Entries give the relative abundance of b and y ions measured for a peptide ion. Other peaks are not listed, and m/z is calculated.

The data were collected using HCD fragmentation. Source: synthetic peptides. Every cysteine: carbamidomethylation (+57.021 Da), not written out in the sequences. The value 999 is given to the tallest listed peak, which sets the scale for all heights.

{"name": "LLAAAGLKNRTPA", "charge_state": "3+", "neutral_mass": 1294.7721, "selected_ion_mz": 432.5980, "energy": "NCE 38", "mzs": [686.394,558.299,187.108,856.500,464.272,428.754,535.309,499.791,927.537,227.175,343.701,799.478,998.574,444.257,400.243,288.155,591.851,1069.611,298.213], "intensities": [999,929,869,789,699,559,539,519,480,330,320,240,220,200,180,100,90,40,30], "ion": ["y6","y5","y2","y8","y9^2+","y8^2+","y11^2+","y10^2+","y9","b2","y6^2+","y7","y10","y4","y7^2+","y3","y12^2+","y11","b3"]}

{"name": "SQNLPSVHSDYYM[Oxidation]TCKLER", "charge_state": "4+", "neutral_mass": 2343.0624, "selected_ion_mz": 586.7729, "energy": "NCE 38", "mzs": [216.098,806.419,175.119,705.371,417.246,545.341,809.853,330.141,741.324,634.622,304.162,951.430,953.454,540.238,403.713,477.231,710.331,353.189,558.762,640.294,1481.640,1116.518,697.808,902.903,427.199,573.261,602.271,859.387,1279.581,1394.608], "intensities": [999,549,490,440,350,310,310,280,260,170,150,150,140,120,100,100,100,90,90,90,90,80,40,40,30,30,30,30,30,30], "ion": ["b2","y6","y1","y5","y3","y4","y12^2+","b3","y11^2+","y15^3+","y2","y15^2+","y7","y12^3+","y6^2+","y7^2+","y17^3+","y5^2+","y8^2+","y9^2+","y11","y8","y10^2+","y14^2+","y9^3+","y13^3+","y14^3+","y13^2+","y9","y10"]}

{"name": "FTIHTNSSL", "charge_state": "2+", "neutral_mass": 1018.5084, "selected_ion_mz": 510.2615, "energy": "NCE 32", "mzs": [132.102,219.134,801.389,499.266,110.071,600.314,714.357,249.123,888.421,771.400,357.682,401.198,658.315,872.447,306.166,521.257], "intensities": [999,589,380,320,260,250,240,230,150,130,120,100,100,100,20,20], "ion": ["y1","y2","b7","b4","immonium H","b5","b6","b2","b8","y7","b6^2+","b7^2+","y6","y8","y3","y5"]}